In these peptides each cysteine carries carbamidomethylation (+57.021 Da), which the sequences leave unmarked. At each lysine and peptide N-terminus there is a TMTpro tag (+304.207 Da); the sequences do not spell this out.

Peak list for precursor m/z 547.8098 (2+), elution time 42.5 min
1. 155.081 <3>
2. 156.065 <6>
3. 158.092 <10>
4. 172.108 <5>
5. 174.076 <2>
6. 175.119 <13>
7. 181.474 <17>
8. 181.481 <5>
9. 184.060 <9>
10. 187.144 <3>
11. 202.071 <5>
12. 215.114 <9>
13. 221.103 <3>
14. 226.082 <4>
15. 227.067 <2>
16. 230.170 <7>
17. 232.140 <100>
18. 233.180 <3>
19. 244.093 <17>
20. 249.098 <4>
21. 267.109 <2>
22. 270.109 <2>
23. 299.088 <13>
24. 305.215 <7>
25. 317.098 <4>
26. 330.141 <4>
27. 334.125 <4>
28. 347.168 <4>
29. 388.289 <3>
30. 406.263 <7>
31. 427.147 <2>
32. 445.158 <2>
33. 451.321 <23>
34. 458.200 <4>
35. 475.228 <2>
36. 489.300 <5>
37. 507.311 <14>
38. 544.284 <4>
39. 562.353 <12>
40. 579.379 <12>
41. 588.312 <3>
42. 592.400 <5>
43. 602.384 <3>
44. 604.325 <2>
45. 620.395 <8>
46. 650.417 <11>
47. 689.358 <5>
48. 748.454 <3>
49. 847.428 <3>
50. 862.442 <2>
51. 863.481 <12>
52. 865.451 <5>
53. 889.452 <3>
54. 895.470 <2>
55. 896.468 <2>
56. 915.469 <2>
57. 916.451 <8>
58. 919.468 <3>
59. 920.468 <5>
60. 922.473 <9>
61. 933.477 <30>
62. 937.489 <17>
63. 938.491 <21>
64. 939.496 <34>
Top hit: TTIQDGR 95%
Modified residues: only the fixed ones
Chemical formula: C39[13C]7H80N12[15N]2O16
Calculated monoisotopic mass: 1093.6052 Da
Mass error: -0.2 ppm
Backbone bonds with an ion: 6 of 6
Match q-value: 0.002
Measured neutral mass: 1093.605 Da
Termini: one end was not made by the enzyme
Order not fixed by the main ion series: none
Interpreted peaks:
y1-NH3: 158.092
y1: 175.119
y2-NH3: 215.114
y2: 232.140
whole tag: 305.215
y3-NH3: 330.141
y3: 347.168
b1: 406.263
y4-NH3: 458.200
y4: 475.228
b2-H2O: 489.300
b2: 507.311
y5: 588.312
a3: 592.400
b3-H2O: 602.384
b3: 620.395
y6: 689.358
b4: 748.454
b5: 863.481

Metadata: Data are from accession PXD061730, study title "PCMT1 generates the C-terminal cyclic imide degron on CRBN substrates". The study covers Homo sapiens and Mus musculus. Urea lysis, reduction and alkylation, methanol-chloroform precipitation, Lys-C/trypsin digestion, TMTpro 16-plex labelling, high-pH reverse-phase fractionation into 20 pooled fractions, LC-MS/MS on an Orbitrap Eclipse. Conditions of this sample: run type: fraction series; material: hippocampus; tmt channels: wild type and Crbn knockout mice (4 each); fraction: 14. Digestion enzyme: trypsin. Precursors were fragmented using HCD; instrument: Orbitrap Eclipse.